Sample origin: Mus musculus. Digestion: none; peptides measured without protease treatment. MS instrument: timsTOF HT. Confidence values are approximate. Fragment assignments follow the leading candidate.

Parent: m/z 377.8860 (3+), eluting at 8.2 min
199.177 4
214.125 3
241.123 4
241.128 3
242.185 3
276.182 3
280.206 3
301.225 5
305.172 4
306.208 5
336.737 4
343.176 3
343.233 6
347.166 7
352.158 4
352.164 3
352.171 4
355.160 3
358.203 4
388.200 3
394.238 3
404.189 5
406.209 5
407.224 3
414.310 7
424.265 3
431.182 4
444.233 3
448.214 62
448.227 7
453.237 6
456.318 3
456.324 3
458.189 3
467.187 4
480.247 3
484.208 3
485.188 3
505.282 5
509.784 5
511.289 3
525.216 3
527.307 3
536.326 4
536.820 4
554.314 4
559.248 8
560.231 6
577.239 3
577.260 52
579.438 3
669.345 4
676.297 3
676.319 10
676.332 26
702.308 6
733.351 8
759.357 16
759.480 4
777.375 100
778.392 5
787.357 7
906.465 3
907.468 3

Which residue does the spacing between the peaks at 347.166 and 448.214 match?
Gap of 101.048 observed, consistent with residue mass 101.048 for threonine (T).

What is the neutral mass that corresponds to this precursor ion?
Subtract 1.00728 from the m/z and multiply the result by 3: 1130.636 Da.

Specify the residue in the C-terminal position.
That is glycine (G).

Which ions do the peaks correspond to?
y3 +RDG = 347.17, y4 +T = 448.21, y5 +E = 577.26, y6 +V = 676.33, y7 +T = 777.38, y8^2 +K = 453.24, y9^2 +I = 509.78, b4 = 456.32, y4-NH3 = 431.18, y5-H2O = 559.25, y5-NH3 = 560.23, y7-H2O = 759.36, y8-H2O^2 = 444.23, a2 = 199.18, int. IK = 242.19, int. IKT = 343.23

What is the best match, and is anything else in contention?
LIKTVETRDG - 0.99

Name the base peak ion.
Ion y7 is the peak at m/z 777.375: the last 7 residues (TVETRDG), charge 1+.

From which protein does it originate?
Vimentin (Vim, P20152), residues 443 to 452.

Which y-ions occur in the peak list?
y3, y4, y5, y6, y7, y8 and y9.

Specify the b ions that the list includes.
b4.